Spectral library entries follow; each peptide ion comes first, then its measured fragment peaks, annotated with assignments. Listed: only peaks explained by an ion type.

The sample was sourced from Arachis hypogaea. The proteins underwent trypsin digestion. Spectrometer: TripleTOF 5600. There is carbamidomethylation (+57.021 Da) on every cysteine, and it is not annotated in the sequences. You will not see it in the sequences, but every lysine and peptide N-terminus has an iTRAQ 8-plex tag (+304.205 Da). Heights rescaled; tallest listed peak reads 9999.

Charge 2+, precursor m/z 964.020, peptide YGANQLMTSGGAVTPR
picco 255.148 int. 4113 [y2-NH3+]
picco 272.172 int. 5927 [y2+]
picco 305.215 int. 7230 [whole tag]
picco 356.194 int. 2375 [y3-NH3+]
picco 373.217 int. 6180 [y3+]
picco 440.279 int. 5150 [a1+]
picco 525.289 int. 6175 [b2+]
picco 568.340 int. 4130 [a3+]
picco 596.329 int. 4822 [b3+]
picco 657.366 int. 5126 [y7+]
picco 710.387 int. 4416 [b4+]
picco 744.400 int. 6005 [y8+]
picco 845.453 int. 5534 [y9+]
picco 951.533 int. 6530 [b6+]
picco 976.486 int. 7565 [y10+]
picco 1082.547 int. 4467 [b7+]
picco 1089.571 int. 5500 [y11+]
picco 1217.636 int. 5446 [y12+]
picco 1331.671 int. 8619 [y13+]
picco 1459.726 int. 9999 [y15+]
Match probability: 0.99

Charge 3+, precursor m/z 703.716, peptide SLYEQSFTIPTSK
picco 136.078 int. 8122 [imm Y]
picco 392.252 int. 2725 [b1+]
picco 451.322 int. 9999 [y1+]
picco 487.318 int. 3937 [b2-H2O+]
picco 505.329 int. 1872 [b2+]
picco 538.348 int. 7274 [y2+]
picco 639.403 int. 2485 [y3+]
picco 668.383 int. 6632 [b3+]
picco 736.452 int. 5619 [y4+]
picco 797.422 int. 4553 [b4+]
picco 925.497 int. 4563 [b5+]
picco 1012.517 int. 2726 [b6+]
picco 1242.629 int. 2700 [b8-H2O+]
Match probability: 0.99

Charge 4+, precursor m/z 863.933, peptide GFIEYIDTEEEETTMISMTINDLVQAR
picco 136.076 int. 4177 [imm Y]
picco 229.118 int. 933 [internal-ID]
picco 231.095 int. 956 [internal-TE]
picco 246.158 int. 956 [y2+]
picco 374.209 int. 1765 [y3+]
picco 473.281 int. 1587 [y4+]
picco 481.315 int. 1479 [a2+]
picco 509.298 int. 4150 [b2+]
picco 586.378 int. 2549 [y5+]
picco 594.389 int. 948 [a3+]
picco 622.388 int. 3703 [b3+]
picco 701.394 int. 1792 [y6+]
picco 751.425 int. 9999 [b4+]
picco 798.395 int. 998 [y7-NH3+]
picco 914.489 int. 2088 [b5+]
picco 928.534 int. 2223 [y8+]
picco 1142.582 int. 2712 [b7+]
picco 1247.663 int. 5795 [y11+]
picco 1360.703 int. 998 [y12+]
Match probability: 0.99

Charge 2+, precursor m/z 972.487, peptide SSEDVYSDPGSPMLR
picco 175.119 int. 487 [y1+]
picco 305.214 int. 290 [whole tag]
picco 392.245 int. 524 [b1+]
picco 479.267 int. 203 [b2+]
picco 499.266 int. 370 [y4-NH3+]
picco 516.303 int. 379 [y4+]
picco 723.356 int. 1036 [b4+]
picco 724.338 int. 474 [y13-H2O++]
picco 739.401 int. 212 [y7-H2O+]
picco 757.403 int. 9999 [y7+]
picco 794.416 int. 163 [a5+]
picco 822.409 int. 582 [b5+]
picco 959.463 int. 478 [y9+]
picco 963.467 int. 340 [p-H2O++]
picco 985.490 int. 408 [b6+]
picco 1054.519 int. 201 [b7-H2O+]
picco 1122.503 int. 203 [y10+]
picco 1169.507 int. 375 [b8-H2O+]
picco 1187.532 int. 3027 [b8+]
picco 1221.579 int. 586 [y11+]
picco 1336.618 int. 502 [y12+]
picco 1428.620 int. 155 [b11+]
picco 1465.662 int. 262 [y13+]
Match probability: 0.99

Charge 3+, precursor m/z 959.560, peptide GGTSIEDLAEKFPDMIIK
picco 305.216 int. 1727 [whole tag]
picco 344.131 int. 3449 [internal-PDM]
picco 362.235 int. 3449 [b1+]
picco 451.317 int. 9999 [y1+]
picco 457.213 int. 2250 [internal-PDMI]
picco 520.304 int. 2219 [b3+]
picco 564.402 int. 2843 [y2+]
picco 589.331 int. 1727 [b4-H2O+]
picco 720.425 int. 3098 [b5+]
picco 849.471 int. 2130 [b6+]
picco 855.465 int. 1869 [b11++]
picco 964.493 int. 9765 [b7+]
picco 1020.590 int. 6461 [y6+]
picco 1077.594 int. 1977 [b8+]
picco 1148.597 int. 2658 [b9+]
picco 1277.664 int. 2461 [b10+]
picco 1856.990 int. 4049 [b12+]
picco 2069.104 int. 3957 [b14+]
Match probability: 0.99